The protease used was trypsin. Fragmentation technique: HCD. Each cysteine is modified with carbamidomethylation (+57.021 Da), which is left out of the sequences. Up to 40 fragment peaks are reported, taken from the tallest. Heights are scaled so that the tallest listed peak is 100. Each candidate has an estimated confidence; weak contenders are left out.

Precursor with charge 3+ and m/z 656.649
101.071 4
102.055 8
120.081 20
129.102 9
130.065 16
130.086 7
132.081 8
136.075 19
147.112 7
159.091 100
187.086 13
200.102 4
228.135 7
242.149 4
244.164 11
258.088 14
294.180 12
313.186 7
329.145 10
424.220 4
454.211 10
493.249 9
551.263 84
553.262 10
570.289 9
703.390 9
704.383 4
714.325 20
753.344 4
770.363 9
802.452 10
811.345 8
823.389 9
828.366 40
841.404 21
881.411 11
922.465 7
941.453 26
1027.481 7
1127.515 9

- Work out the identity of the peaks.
  147.112 y1, 294.180 y2, 454.211 y3, 551.263 y4, 714.325 y5, 828.366 y6, 941.453 y7, 242.149 b2, 313.186 b3, 570.289 b5, 770.363 b7, 841.404 b8, 1027.481 b9, 129.102 y1-H2O, 130.086 y1-NH3, 811.345 y6-NH3, 424.220 b4-NH3, 553.262 b5-NH3, 753.344 b7-NH3, 823.389 b8-H2O, 101.071 a1, 200.102 internal-AQ, 228.135 internal-LN, 258.088 internal-PC, 329.145 internal-AQE, 102.055 immonium E, 120.081 immonium F, 136.075 immonium Y, 159.091 immonium W

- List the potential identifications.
  QLAQEAEAWLNYPCFK - 0.99

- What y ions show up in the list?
  y1, y2, y3, y4, y5, y6 and y7.

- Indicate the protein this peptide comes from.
  2'-5'-oligoadenylate synthase 1 (OAS1, P00973), residues 318 to 333.